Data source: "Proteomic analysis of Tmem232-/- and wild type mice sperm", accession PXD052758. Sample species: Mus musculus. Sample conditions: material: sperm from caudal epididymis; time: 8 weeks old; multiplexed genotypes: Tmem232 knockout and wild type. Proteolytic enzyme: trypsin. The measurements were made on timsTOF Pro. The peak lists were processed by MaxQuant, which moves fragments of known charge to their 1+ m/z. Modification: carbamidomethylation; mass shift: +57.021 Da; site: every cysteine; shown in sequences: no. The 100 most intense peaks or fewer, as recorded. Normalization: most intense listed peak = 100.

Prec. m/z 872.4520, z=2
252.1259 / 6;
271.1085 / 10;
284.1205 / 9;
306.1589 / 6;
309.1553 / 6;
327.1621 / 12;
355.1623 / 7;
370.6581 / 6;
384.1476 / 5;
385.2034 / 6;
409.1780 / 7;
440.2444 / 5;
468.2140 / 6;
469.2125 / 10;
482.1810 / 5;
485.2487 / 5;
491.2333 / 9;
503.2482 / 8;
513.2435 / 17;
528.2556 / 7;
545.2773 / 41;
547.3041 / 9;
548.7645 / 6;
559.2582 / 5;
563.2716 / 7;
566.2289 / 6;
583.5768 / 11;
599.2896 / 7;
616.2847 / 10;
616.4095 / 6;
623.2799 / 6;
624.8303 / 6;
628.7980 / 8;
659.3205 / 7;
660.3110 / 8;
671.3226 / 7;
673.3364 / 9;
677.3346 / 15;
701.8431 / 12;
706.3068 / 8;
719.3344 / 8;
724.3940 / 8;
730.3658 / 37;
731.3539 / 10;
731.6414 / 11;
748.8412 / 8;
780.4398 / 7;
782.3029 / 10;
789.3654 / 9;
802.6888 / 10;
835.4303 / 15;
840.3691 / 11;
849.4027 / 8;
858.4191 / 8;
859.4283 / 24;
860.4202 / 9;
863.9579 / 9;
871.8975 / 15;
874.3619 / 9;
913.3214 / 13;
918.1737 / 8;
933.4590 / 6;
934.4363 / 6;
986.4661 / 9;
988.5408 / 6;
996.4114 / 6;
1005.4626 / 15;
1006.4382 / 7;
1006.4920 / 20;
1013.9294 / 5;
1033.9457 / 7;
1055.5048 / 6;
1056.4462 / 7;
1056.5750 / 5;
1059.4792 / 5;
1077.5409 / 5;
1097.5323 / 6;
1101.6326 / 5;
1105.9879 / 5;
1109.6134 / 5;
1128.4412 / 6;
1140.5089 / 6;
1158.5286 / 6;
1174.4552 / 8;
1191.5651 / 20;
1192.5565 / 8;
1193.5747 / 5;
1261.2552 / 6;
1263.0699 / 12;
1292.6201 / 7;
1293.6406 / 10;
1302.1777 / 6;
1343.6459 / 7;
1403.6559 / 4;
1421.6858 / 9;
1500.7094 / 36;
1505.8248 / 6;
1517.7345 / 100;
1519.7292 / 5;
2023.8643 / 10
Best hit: LLPQTWFQGGAPCLR 99%
Modifications: only the fixed ones
Precursor error: -1.8 ppm
Explained intensity: 34%
Protein match: Probable carboxypeptidase X1 (Cpxm1, Q9Z100)
Protein positions: 243-257
Residues the ladder does not order: P3-Q4, G10-A11, P12-R15
Assignments: y4 545.2773 | y6 673.3364 | y7 730.3658 | y8 858.4191 | y9++ 503.2482 | y10 1191.5651 | y11 1292.6201 | y13 1517.7345 | y4-NH3 528.2556 | y5-NH3 599.2896 | y12-NH3 1403.6559 | y12-H2O++ 701.8431 | y13-NH3 1500.7094 | int PQT-H2O 309.1553 | int PQT 327.1621 | int PQTW 513.2435 | int PQTWF 660.3110